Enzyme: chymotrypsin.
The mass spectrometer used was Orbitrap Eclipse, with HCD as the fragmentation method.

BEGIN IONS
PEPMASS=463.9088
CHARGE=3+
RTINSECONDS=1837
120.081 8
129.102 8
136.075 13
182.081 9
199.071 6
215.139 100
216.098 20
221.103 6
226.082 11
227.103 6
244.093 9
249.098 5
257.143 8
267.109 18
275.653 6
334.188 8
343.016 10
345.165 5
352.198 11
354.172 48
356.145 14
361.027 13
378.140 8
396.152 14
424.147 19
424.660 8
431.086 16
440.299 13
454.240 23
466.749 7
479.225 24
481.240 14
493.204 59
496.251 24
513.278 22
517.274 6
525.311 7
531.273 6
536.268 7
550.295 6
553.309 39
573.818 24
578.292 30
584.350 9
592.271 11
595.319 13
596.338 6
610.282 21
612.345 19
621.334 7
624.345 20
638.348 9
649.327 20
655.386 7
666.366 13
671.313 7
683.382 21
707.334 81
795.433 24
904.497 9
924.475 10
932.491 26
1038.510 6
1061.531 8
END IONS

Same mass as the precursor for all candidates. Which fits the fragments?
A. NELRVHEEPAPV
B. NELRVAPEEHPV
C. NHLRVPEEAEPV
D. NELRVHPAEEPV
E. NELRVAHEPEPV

B. b and y ions matched to peaks: 8 for A, 13 for B, 2 for C, 8 for D and 11 for E.

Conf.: very high, 99%
Assigned peaks: 215.14 -> y2 +PV | 352.20 -> y3 +H | 481.24 -> y4 +E | 610.28 -> y5 +E | 707.33 -> y6 +P | 354.17 -> y6 2+ | 517.27 -> y9 2+ +RVA | 573.82 -> y10 2+ +L | 244.09 -> b2 +NE | 513.28 -> b4 +LR | 257.14 -> b4 2+ | 612.35 -> b5 +V | 683.38 -> b6 +A | 334.19 -> y3-H2O | 592.27 -> y5-H2O | 345.17 -> y6-H2O 2+ | 226.08 -> b2-H2O | 496.25 -> b4-NH3 | 595.32 -> b5-NH3 | 216.10 -> a2 | 584.35 -> a5 | 655.39 -> a6 | 227.10 -> PE internal | 249.10 -> EH-H2O internal | 267.11 -> EH internal | 356.15 -> PEE internal | 378.14 -> EEH-H2O internal | 396.15 -> EEH internal | 440.30 -> LRVA internal | 493.20 -> PEEH internal